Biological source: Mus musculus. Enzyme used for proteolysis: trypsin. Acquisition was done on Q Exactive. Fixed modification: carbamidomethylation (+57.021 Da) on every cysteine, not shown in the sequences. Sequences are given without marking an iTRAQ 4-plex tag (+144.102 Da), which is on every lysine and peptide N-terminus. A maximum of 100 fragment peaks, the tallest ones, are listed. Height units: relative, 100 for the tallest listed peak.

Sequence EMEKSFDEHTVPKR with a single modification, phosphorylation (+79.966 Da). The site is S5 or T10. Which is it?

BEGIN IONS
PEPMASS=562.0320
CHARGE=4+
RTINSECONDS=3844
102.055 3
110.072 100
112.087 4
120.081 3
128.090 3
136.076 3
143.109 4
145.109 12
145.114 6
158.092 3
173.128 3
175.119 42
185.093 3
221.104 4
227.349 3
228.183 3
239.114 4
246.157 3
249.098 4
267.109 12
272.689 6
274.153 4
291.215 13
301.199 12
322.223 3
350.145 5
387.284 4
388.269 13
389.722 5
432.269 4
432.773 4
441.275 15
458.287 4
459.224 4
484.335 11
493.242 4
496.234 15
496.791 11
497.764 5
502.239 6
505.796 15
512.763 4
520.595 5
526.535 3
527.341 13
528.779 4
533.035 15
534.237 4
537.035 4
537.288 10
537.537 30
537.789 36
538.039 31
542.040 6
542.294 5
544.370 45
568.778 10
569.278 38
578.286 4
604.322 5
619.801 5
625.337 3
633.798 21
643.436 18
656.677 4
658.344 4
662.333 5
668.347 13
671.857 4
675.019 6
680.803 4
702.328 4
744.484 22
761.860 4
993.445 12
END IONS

The location is S5: EMEKS(+79.97)FDEHTVPKR. Checked against y6++ at 441.275, y7++ at 505.796 and y5 at 744.484: S5 fits, no fit for T10.

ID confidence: firm
Ions assigned: 175.119 (y1), 544.370 (y3), 272.689 (y3++), 643.436 (y4), 322.223 (y4++), 744.484 (y5), 441.275 (y6++), 505.796 (y7++), 274.153 (b1), 534.237 (b3), 158.092 (y1-NH3), 527.341 (y3-NH3), 432.269 (y6-H2O++), 496.791 (y7-H2O++), 569.278 (b7-H3PO4++), 633.798 (b8-H3PO4++), 702.328 (b9-H3PO4++), 246.157 (a1), 537.537 (parent-H3PO4++++), 221.104 (int(HT-H2O)), 239.114 (int(HT)), 249.098 (int(EH-H2O)), 267.109 (int(EH)), 102.055 (imm E), 110.072 (imm H), 112.087 (imm R-NH3), 120.081 (imm F), 145.109 (cleaved tag), 432.773 (y6-H2O++ M+1), 537.789 (parent-H3PO4++++ M+1), 538.039 (parent-H3PO4++++ M+2)